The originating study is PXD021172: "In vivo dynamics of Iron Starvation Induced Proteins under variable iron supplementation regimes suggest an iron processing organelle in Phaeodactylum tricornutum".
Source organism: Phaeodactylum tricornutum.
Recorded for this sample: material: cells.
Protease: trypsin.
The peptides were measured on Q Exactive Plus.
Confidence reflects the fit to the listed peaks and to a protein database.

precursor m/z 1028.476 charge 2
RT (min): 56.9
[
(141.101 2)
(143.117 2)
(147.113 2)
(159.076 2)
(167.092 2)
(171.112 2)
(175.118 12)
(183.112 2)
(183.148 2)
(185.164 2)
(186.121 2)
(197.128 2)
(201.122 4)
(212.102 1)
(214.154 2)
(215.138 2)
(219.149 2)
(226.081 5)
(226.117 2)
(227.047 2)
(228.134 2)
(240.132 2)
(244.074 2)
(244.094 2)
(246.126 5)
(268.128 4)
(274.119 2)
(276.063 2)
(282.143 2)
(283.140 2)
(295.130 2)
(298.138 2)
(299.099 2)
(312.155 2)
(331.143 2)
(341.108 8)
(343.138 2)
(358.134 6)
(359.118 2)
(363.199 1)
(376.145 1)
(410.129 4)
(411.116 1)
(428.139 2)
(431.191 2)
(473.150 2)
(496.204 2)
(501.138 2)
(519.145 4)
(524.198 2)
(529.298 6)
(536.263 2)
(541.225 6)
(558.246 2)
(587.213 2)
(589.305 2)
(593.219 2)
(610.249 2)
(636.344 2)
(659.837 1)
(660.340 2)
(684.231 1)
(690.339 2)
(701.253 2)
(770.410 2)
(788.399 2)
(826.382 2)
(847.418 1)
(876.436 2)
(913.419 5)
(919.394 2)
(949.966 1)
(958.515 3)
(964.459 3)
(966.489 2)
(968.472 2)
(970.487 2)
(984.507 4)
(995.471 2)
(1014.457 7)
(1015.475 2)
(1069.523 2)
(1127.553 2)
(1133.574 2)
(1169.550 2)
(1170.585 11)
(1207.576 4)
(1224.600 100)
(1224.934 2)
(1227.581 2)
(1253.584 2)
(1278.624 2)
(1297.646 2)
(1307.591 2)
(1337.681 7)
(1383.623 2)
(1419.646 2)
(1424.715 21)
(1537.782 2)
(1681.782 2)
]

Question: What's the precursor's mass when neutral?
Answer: With 1.00728 as the proton mass, (m/z − 1.00728) × 2 = 2054.937 Da.

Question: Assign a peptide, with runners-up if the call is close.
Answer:
1. ENDC(cam)ISIPITSYQC(cam)SIR - 99%

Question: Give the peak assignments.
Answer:
175.118 y1
826.382 y6
913.419 y7
1014.457 y8
1127.553 y9
1224.600 y10
1337.681 y11
1424.715 y12
1537.782 y13
244.094 b2
359.118 b3
519.145 b4
1207.576 y10-NH3
660.340 y11-H2O²⁺
226.081 b2-H2O
341.108 b3-H2O
501.138 b4-H2O
701.253 b6-H2O
183.112 int(IS-H2O)
197.128 int(IT-H2O)
201.122 int(IS)
215.138 int(IT)
246.126 int(C(cam)I-CO)
274.119 int(C(cam)I)
276.063 int(DC(cam))
690.339 int(PITSYQ)

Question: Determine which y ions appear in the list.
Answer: y1, y6, y7, y8, y9, y10, y11, y12 and y13.

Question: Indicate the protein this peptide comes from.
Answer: Protein translocase subunit SecA (secA, A0T0G5), residues 565 to 581.